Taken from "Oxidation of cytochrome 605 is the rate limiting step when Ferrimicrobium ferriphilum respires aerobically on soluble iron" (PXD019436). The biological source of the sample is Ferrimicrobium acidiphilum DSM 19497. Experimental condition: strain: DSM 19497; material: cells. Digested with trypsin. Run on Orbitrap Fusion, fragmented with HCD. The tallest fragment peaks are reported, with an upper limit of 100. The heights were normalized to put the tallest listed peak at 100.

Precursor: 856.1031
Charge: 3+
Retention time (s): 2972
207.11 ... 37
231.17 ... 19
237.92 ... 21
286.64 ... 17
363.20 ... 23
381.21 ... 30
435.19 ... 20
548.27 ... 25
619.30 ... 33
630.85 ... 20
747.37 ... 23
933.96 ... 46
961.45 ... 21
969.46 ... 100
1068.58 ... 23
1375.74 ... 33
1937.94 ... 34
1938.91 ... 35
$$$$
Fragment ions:
969.46  b18(2+)
933.96  b17(2+)
207.11  a2
1937.94  b18
619.30  b6
548.27  b5
747.37  b7
435.19  b4
231.17  y2
Top hit: AYAELAQWLQGASHDPQAPVTTVL - 90%
Formula: C116H176N30O36 | Precursor mass error: +0.4 ppm | Matched intensity: 60% | From protein: ATP-binding protein (FEAC_07720, A0A0D8FVM5) | Protein positions: 264-287 | Species: Ferrimicrobium acidiphilum | Cleavage: one end was not made by the enzyme | Order not shown by the fragments: A1-E4, W8-Q17, P19-T22, V23-L24